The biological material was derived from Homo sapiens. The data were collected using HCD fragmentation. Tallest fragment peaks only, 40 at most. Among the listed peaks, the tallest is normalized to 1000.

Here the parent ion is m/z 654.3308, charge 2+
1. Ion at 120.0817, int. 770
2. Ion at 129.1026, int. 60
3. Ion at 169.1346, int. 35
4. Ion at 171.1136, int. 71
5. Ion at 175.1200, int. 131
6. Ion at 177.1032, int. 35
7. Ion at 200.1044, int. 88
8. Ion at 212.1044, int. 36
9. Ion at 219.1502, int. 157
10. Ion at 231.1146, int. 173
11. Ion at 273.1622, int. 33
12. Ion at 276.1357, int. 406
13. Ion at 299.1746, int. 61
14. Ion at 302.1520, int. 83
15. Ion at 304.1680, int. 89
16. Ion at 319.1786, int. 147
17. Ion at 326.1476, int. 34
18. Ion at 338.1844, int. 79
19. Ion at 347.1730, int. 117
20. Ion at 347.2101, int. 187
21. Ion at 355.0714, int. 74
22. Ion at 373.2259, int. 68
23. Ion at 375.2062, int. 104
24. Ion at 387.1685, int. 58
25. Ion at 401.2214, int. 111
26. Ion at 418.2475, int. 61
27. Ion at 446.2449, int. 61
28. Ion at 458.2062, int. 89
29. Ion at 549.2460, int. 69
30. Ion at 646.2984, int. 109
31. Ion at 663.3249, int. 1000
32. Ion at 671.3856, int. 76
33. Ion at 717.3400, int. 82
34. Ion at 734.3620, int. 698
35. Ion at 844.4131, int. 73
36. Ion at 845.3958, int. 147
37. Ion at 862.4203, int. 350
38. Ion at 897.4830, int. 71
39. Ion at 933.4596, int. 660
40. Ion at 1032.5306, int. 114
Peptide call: AGFVAQAPNNYR (confidence 0.99)
Theoretical neutral mass: 1306.6418 Da; Matched intensity: 79%; Bonds covered: 7 of 11; From protein: Ribitol 5-phosphate transferase FKRP (FKRP, Q9H9S5)
Explained peaks: 175.1200 y(1), 338.1844 y(2), 663.3249 y(5), 734.3620 y(6), 862.4203 y(7), 933.4596 y(8), 1032.5306 y(9), 276.1357 b(3), 375.2062 b(4), 446.2449 b(5), 549.2460 y(4)-17, 646.2984 y(5)-17, 717.3400 y(6)-17, 845.3958 y(7)-17, 347.2101 a(4), 418.2475 a(5), 171.1136 int VA, 200.1044 int AQ, 212.1044 int PN, 299.1746 int VAQ, 304.1680 int GFV, 326.1476 int PNN, 120.0817 immonium F